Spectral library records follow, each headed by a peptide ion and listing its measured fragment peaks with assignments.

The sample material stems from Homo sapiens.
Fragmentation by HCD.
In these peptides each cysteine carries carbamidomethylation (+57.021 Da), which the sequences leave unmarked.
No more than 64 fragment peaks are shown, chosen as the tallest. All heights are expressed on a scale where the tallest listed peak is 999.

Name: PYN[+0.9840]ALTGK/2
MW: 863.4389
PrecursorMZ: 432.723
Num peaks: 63
110.071 16
129.102 206 y1-H2O
130.085 102 y1-NH3
133.084 15
136.075 228 immonium Y
139.383 11
141.064 19 internal-TG-H2O
147.112 108 y1
149.023 24
149.044 20
159.076 34 internal-TG
163.387 13
169.132 22
178.132 12
186.122 82 y2-H2O
187.070 17 internal-N[+0.9840]A
187.106 15 y2-NH3
204.132 242 y2
208.951 184
210.949 251
212.945 26
215.137 27 internal-LT
220.104 22
233.127 999 a2
237.132 92
255.132 24
261.122 121 b2
261.151 18
284.120 19
287.169 34 y3-H2O
300.153 39 internal-N[+0.9840]AL
305.179 517 y3
320.917 37
322.913 36
326.980 21
327.126 16
330.949 18
343.015 34
344.015 68
345.011 25
346.971 22
350.132 24 internal-YN[+0.9840]A
360.024 32
361.023 87
362.024 236
363.020 84
376.145 40 b3
383.186 27
400.251 28 y4-H2O
401.202 62 internal-N[+0.9840]ALT
410.707 19
418.261 168 y4
438.737 21
447.182 28 b4
471.288 27 y5-H2O
489.299 342 y5
546.250 21
586.316 97 y6-H2O
587.303 75 y6-NH3
604.325 652 y6
749.377 28 y7-H2O
750.378 32
767.387 448 y7
Estimated probability: 99%

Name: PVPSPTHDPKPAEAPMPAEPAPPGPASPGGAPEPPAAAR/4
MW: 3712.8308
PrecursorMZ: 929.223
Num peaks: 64
169.099 59 internal-PA
169.135 80 a2
197.130 61 b2
212.105 84 internal-PGG
227.104 59 internal-EP
252.136 90 internal-PPG
255.147 76
256.130 32 internal-PAS
283.142 160 internal-PGGA
291.673 148 y6²⁺
298.142 89 internal-PAE
323.174 41 internal-APPG
370.174 37
392.236 32
404.722 113 y8²⁺
420.227 127 internal-PAPPG
466.233 55 internal-PAEAP
479.265 77
485.287 34 y5
489.249 135
507.260 176 internal-PPGPAS
545.789 299 y12²⁺
582.340 395 y6
589.307 76 y13²⁺
635.283 107 internal-PSPTHD
673.350 46 y15²⁺
728.854 40
750.390 45 y17²⁺
750.889 47 y17²⁺ M+1
789.394 78
789.914 72 y18-H2O²⁺
798.916 999 y18²⁺
808.437 698 y8
812.901 38
826.917 90 b16²⁺
831.406 215 b8
877.422 80
879.482 40 y9
910.963 57 b18²⁺
936.491 67 y10
961.466 142
975.481 175 b19²⁺
993.518 76 y11
1015.492 36 b20-NH3²⁺
1023.997 32
1046.037 58
1050.521 62 b21-H2O²⁺
1059.530 563 b21²⁺
1090.572 464 y12
1108.057 41 b22²⁺
1119.559 43
1177.615 62 y13
1185.093 66 b24²⁺
1269.637 51
1287.650 74
1303.666 51
1312.660 105 b27²⁺
1345.705 43 y15
1402.693 33
1424.719 38 b14
1453.738 33
1454.214 42
1499.775 59 y17
1652.822 53 b16
Estimated probability: 99%

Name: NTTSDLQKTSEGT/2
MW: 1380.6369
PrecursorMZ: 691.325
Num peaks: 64
129.066 115
129.102 192
143.082 388
159.076 464 y2-H2O
171.076 576 internal-TS-H2O
177.087 246 y2
185.092 121
188.103 891 a2
189.087 196 internal-TS
198.087 234 b2-H2O
199.071 177 b2-NH3
216.098 999 b2
217.082 161 internal-SE
237.098 90
239.150 198
240.134 280
242.150 185 internal-LQ
257.161 155 internal-QK
270.108 366
272.124 103
281.124 112
282.109 98
286.103 127 internal-TSD-H2O
299.135 321 b3-H2O
300.119 172 b3-NH3
304.114 254 internal-TSD
316.150 128 internal-SDL
357.177 102 internal-DLQ
369.140 124
375.150 146 y4-H2O
386.166 116 b4-H2O
417.197 122 internal-TSDL
428.213 93
444.208 161 internal-SDLQ
446.223 118 internal-KTSE
471.291 90 internal-LQKT
501.193 107 b5-H2O
502.177 100 b5-NH3
503.247 105
519.203 91 b5
527.246 96
545.256 142
557.257 94
604.294 224 y6-H2O
614.277 125 b6-H2O
622.304 774 y6
626.328 109
632.287 97 b6
655.341 96
663.345 99
673.353 305
732.350 218 y7-H2O
733.336 144 y7-NH3
750.362 280 y7
774.399 188
863.447 214 y8
871.416 105 b8-NH3
889.427 92
978.474 197 y9
989.492 95 b9
990.473 102
1047.497 126 y10-H2O
1065.505 343 y10
1166.555 192 y11
Estimated probability: 99%

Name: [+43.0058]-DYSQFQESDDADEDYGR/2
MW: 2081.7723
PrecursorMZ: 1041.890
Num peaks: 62
101.045 49
101.071 75 immonium Q
107.748 47
120.081 94 immonium F
129.102 76
130.086 77
136.061 92
136.076 999 immonium Y
152.056 396
152.546 52
175.119 303 y1
181.215 62
195.473 57
216.098 231 internal-SQ
232.140 280 y2
233.092 68 internal-YS-H2O
251.102 62 internal-YS
258.109 64 internal-QE
276.134 68 internal-QF
278.775 56
322.104 444 b2
361.150 77 internal-YSQ-H2O
377.420 52
379.160 196 internal-YSQ
391.125 394 b3-H2O
395.203 528 y3
404.829 64
409.135 217 b3
423.481 61
426.160 62
481.056 64
488.644 54
488.916 60
510.231 92 y4
519.183 105 b4-H2O
525.064 57
537.194 225 b4
619.576 61
639.272 254 y5
649.594 58
684.261 122 b5
724.081 69
741.524 55
749.382 61
754.299 95 y6
825.335 224 y7
835.361 64
880.044 70
940.364 255 y8
985.333 65
1055.390 228 y9
1142.418 611 y10
1271.460 291 y11
1312.672 80
1332.753 70
1382.485 274 y12-NH3
1399.520 281 y12
1457.022 69
1477.334 68
1546.580 326 y13
2038.139 64
2064.754 68
Estimated probability: 99%